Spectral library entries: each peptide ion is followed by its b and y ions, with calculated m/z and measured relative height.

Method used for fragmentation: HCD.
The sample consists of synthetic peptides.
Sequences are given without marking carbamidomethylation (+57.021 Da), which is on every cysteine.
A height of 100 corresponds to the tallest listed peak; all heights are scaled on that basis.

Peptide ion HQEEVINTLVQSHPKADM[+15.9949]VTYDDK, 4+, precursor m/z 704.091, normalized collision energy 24
147.1128 = 11.3 (y_1)
198.0873 = 5.3 (b_3(2+))
262.1397 = 36.9 (y_2)
266.1248 = 7.8 (b_2)
425.7063 = 9.6 (b_7(2+))
476.2302 = 49.2 (b_8(2+))
524.2100 = 7.3 (b_4)
532.7722 = 12.4 (b_9(2+))
582.3064 = 8.1 (b_10(2+))
583.9420 = 5.4 (y_15(3+))
621.6366 = 9.9 (y_16(3+))
623.2784 = 59.8 (b_5)
641.2777 = 7.8 (y_5)
642.9938 = 4.6 (b_17(3+))
649.8003 = 18.6 (y_11(2+))
692.0056 = 7.3 (b_18(3+))
693.3335 = 20.1 (y_18(3+))
718.3297 = 11.4 (y_12(2+))
736.3624 = 37.0 (b_6)
740.3461 = 7.3 (y_6)
758.3812 = 6.5 (b_13(2+))
761.8458 = 29.1 (y_13(2+))
825.8751 = 45.6 (y_14(2+))
850.4053 = 25.6 (b_7)
851.4077 = 36.1 (b_22(3+))
875.4092 = 100.0 (y_15(2+))
931.9513 = 27.1 (y_16(2+))
951.4531 = 28.8 (b_8)
982.4751 = 30.6 (y_17(2+))
1037.5048 = 4.9 (b_18(2+))
1039.4966 = 26.3 (y_18(2+))
1064.5371 = 8.0 (b_9)

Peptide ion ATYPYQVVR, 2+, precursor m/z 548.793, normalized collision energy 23
173.0921 = 9.1 (b_2)
175.1190 = 1.9 (y_1)
274.1874 = 1.6 (y_2)
332.6925 = 0.7 (y_5(2+))
336.1554 = 2.7 (b_3)
373.2558 = 1.7 (y_3)
381.2189 = 45.9 (y_6(2+))
433.2082 = 0.9 (b_4)
462.7505 = 80.8 (y_7(2+))
501.3144 = 2.6 (y_4)
513.2744 = 1.6 (y_8(2+))
596.2715 = 0.3 (b_5)
664.3777 = 6.2 (y_5)
724.3301 = 0.3 (b_6)
761.4304 = 100.0 (y_6)
823.3985 = 0.4 (b_7)
922.4669 = 0.4 (b_8)
924.4938 = 17.0 (y_7)
1025.5415 = 0.3 (y_8)

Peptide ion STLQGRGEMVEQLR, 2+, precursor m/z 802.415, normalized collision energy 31
175.1190 = 100.0 (y_1)
189.0870 = 19.6 (b_2)
288.2030 = 10.1 (y_2)
302.1711 = 8.0 (b_3)
416.2616 = 53.8 (y_3)
430.2296 = 11.0 (b_4)
530.2662 = 8.4 (b_10(2+))
545.3042 = 21.3 (y_4)
587.8035 = 11.2 (y_10(2+))
594.7875 = 12.4 (b_11(2+))
643.3522 = 34.0 (b_6)
644.3726 = 21.9 (y_5)
651.8328 = 8.0 (y_11(2+))
658.8168 = 15.7 (b_12(2+))
700.3737 = 14.1 (b_7)
708.3748 = 14.5 (y_12(2+))
715.3588 = 8.7 (b_13(2+))
775.4131 = 49.3 (y_6)
829.4163 = 36.4 (b_8)
904.4557 = 11.3 (y_7)
960.4567 = 22.9 (b_9)
961.4772 = 80.4 (y_8)
1059.5251 = 35.5 (b_10)
1188.5677 = 81.1 (b_11)
1316.6263 = 29.8 (b_12)
1429.7104 = 34.6 (b_13)

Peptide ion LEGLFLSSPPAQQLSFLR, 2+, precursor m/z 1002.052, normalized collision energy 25
175.1190 = 7.3 (y_1)
243.1339 = 5.6 (b_2)
300.1554 = 14.4 (b_3)
413.2395 = 5.7 (b_4)
560.3079 = 20.0 (b_5)
578.8273 = 15.8 (y_10(2+))
673.3920 = 14.6 (b_6)
760.4240 = 9.9 (b_7)
763.4461 = 4.8 (y_6)
795.9355 = 5.5 (y_14(2+))
847.4560 = 9.3 (b_8)
1059.5946 = 9.7 (y_9)
1156.6473 = 100.0 (y_10)
1243.6793 = 35.5 (y_11)
1330.7114 = 43.4 (y_12)
1443.7954 = 17.5 (y_13)

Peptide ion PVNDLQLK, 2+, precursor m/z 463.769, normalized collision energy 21
147.1128 = 11.2 (y_1)
197.1284 = 44.4 (b_2)
260.1969 = 6.1 (y_2)
311.1714 = 7.0 (b_3)
388.2554 = 3.2 (y_3)
415.2425 = 1.8 (y_7(2+))
426.1983 = 7.9 (b_4)
501.3395 = 9.7 (y_4)
539.2824 = 3.4 (b_5)
616.3665 = 7.4 (y_5)
667.3409 = 6.4 (b_6)
730.4094 = 100.0 (y_6)
780.4250 = 5.1 (b_7)
829.4778 = 23.6 (y_7)

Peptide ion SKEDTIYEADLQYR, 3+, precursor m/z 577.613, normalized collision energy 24
173.0921 = 1.2 (b_3(2+))
175.1190 = 9.4 (y_1)
216.1343 = 8.4 (b_2)
233.6241 = 1.6 (y_3(2+))
281.1294 = 0.9 (b_5(2+))
290.1661 = 10.9 (y_4(2+))
337.6714 = 2.2 (b_6(2+))
338.1823 = 34.7 (y_2)
345.1768 = 2.8 (b_3)
347.6796 = 5.1 (y_5(2+))
383.1981 = 12.5 (y_6(2+))
419.2031 = 7.7 (b_7(2+))
447.7194 = 4.2 (y_7(2+))
460.2038 = 8.8 (b_4)
466.2408 = 59.3 (y_3)
483.7244 = 15.4 (b_8(2+))
519.2429 = 4.9 (b_9(2+))
529.2511 = 24.5 (y_8(2+))
561.2515 = 28.8 (b_5)
576.7564 = 7.0 (b_10(2+))
579.3250 = 54.1 (y_4)
585.7931 = 0.5 (y_9(2+))
633.2985 = 2.1 (b_11(2+))
674.3356 = 96.2 (b_6)
694.3519 = 93.1 (y_5)
697.3277 = 1.0 (b_12(2+))
758.3517 = 0.9 (y_12(2+))
765.3890 = 100.0 (y_6)
778.8594 = 0.4 (b_13(2+))
837.3989 = 31.0 (b_7)
894.4316 = 48.5 (y_7)
966.4415 = 24.2 (b_8)
1037.4786 = 4.2 (b_9)
1057.4949 = 21.4 (y_8)
1152.5055 = 14.0 (b_10)
1170.5790 = 0.2 (y_9)
1265.5896 = 1.4 (b_11)
1393.6482 = 0.3 (b_12)

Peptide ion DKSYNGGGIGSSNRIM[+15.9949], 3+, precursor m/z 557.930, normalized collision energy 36
166.0532 = 61.3 (y_1)
244.1292 = 12.6 (b_2)
279.1373 = 12.7 (y_2)
304.6374 = 2.9 (b_5(2+))
318.6603 = 6.5 (y_5(2+))
331.1612 = 5.7 (b_3)
333.1481 = 9.7 (b_6(2+))
361.6588 = 3.1 (b_7(2+))
362.1763 = 4.2 (y_6(2+))
390.1696 = 2.7 (b_8(2+))
435.2384 = 9.1 (y_3)
494.2245 = 5.2 (b_4)
549.2814 = 30.4 (y_4)
608.2675 = 10.1 (b_5)
636.3134 = 50.7 (y_5)
665.2889 = 5.4 (b_6)
697.3264 = 6.3 (b_14(2+))
722.3104 = 2.8 (b_7)
723.3454 = 27.2 (y_6)
779.3318 = 39.4 (b_8)
780.3669 = 100.0 (y_7)
892.4159 = 4.0 (b_9)
949.4374 = 2.6 (b_10)

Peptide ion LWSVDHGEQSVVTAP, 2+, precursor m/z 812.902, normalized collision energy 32
116.0706 = 100.0 (y_1)
187.1077 = 55.4 (y_2)
288.1554 = 5.7 (y_3)
300.1707 = 32.4 (b_2)
462.7141 = 1.9 (b_8(2+))
512.7565 = 3.7 (y_10(2+))
526.7434 = 13.1 (b_9(2+))
570.2595 = 40.2 (b_10(2+))
601.2980 = 1.4 (b_5)
619.7936 = 5.5 (b_11(2+))
619.8042 = 5.5 (y_12(2+))
663.3203 = 2.0 (y_13(2+))
669.3279 = 1.8 (b_12(2+))
719.8517 = 9.2 (b_13(2+))
738.3569 = 13.8 (b_6)
755.3702 = 2.8 (b_14(2+))
795.3784 = 5.5 (b_7)
924.4210 = 19.8 (b_8)
1052.4796 = 30.7 (b_9)
1139.5116 = 47.5 (b_10)
1238.5801 = 43.6 (b_11)
1337.6484 = 26.0 (b_12)
1438.6962 = 7.3 (b_13)
1509.7333 = 6.3 (b_14)

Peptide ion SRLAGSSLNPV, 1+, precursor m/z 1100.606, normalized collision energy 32
215.1390 = 51.0 (y_2)
244.1404 = 21.1 (b_2)
329.1819 = 23.5 (y_3)
357.2245 = 15.5 (b_3)
485.2831 = 9.5 (b_5)
572.3151 = 17.5 (b_6)
659.3471 = 25.6 (b_7)
772.4312 = 13.3 (b_8)
886.4741 = 100.0 (b_9)
983.5269 = 22.8 (b_10)

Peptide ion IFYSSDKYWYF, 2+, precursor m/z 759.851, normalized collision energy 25
166.0863 = 100.0 (y_1)
261.1598 = 95.5 (b_2)
329.1496 = 69.6 (y_2)
424.2231 = 14.7 (b_3)
595.7795 = 10.8 (b_9(2+))
677.3112 = 13.3 (b_10(2+))
921.4141 = 13.3 (y_6)
1004.4724 = 47.8 (b_8)
1008.4462 = 15.4 (y_7)
1095.4781 = 37.1 (y_8)
1190.5516 = 97.2 (b_9)
1258.5415 = 82.2 (y_9)
1353.6150 = 19.7 (b_10)

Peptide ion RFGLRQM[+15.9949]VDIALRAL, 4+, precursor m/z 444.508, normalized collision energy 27
132.1019 = 15.2 (y_1)
203.1390 = 2.7 (y_2)
272.1843 = 4.8 (y_5(2+))
302.4973 = 5.3 (b_7(3+))
315.6954 = 2.0 (b_5(2+))
328.7263 = 1.6 (y_6(2+))
359.2401 = 9.8 (y_3)
373.8625 = 2.2 (b_9(3+))
379.7246 = 18.2 (b_6(2+))
453.2423 = 26.5 (b_7(2+))
472.3242 = 48.4 (y_4)
502.7766 = 12.1 (b_8(2+))
524.9645 = 1.3 (b_13(3+))
543.3613 = 49.8 (y_5)
560.2900 = 100.0 (b_9(2+))
616.8320 = 25.0 (b_10(2+))
652.3506 = 5.1 (b_11(2+))
656.4454 = 13.5 (y_6)
771.4723 = 5.2 (y_7)

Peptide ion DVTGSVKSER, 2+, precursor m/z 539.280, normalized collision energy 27
215.1026 = 20.3 (b_2)
316.1503 = 6.1 (b_3)
381.7089 = 12.6 (y_7(2+))
391.1936 = 10.0 (y_3)
432.2327 = 100.0 (y_8(2+))
481.7669 = 21.6 (y_9(2+))
519.2885 = 17.1 (y_4)
618.3569 = 8.1 (y_5)
705.3890 = 11.4 (y_6)
762.4105 = 38.7 (y_7)
863.4581 = 50.7 (y_8)
903.4418 = 9.1 (b_9)

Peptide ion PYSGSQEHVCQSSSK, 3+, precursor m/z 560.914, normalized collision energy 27
147.1128 = 1.6 (y_1)
261.1234 = 20.0 (b_2)
321.1768 = 1.0 (y_3)
348.1554 = 4.2 (b_3)
398.1869 = 0.6 (y_7(2+))
405.1768 = 0.4 (b_4)
408.2089 = 1.2 (y_4)
443.6881 = 6.3 (b_8(2+))
466.7164 = 2.9 (y_8(2+))
492.2089 = 0.3 (b_5)
493.2223 = 2.9 (b_9(2+))
531.2377 = 1.3 (y_9(2+))
536.2675 = 1.1 (y_5)
573.2377 = 0.5 (b_10(2+))
595.2670 = 0.9 (y_10(2+))
620.2675 = 0.5 (b_6)
637.2670 = 0.5 (b_11(2+))
638.7830 = 2.6 (y_11(2+))
667.2937 = 11.6 (y_12(2+))
680.7830 = 0.6 (b_12(2+))
696.2981 = 6.4 (y_6)
710.8097 = 100.0 (y_13(2+))
724.2990 = 0.4 (b_13(2+))
749.3101 = 0.9 (b_7)
767.8150 = 0.6 (b_14(2+))
792.3414 = 37.5 (y_14(2+))
795.3665 = 3.8 (y_7)
886.3690 = 0.5 (b_8)
932.4254 = 1.8 (y_8)
1061.4680 = 0.6 (y_9)

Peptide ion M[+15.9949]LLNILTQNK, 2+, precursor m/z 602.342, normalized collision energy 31
147.1128 = 6.7 (y_1)
261.1267 = 66.0 (b_2)
261.1557 = 20.3 (y_2)
374.2108 = 62.1 (b_3)
389.2143 = 14.1 (y_3)
488.2537 = 17.1 (b_4)
490.2620 = 53.9 (y_4)
601.3378 = 19.9 (b_5)
603.3461 = 63.7 (y_5)
714.4219 = 4.2 (b_6)
716.4301 = 36.3 (y_6)
815.4695 = 1.3 (b_7)
830.4730 = 100.0 (y_7)
943.5571 = 95.6 (y_8)
1056.6411 = 12.4 (y_9)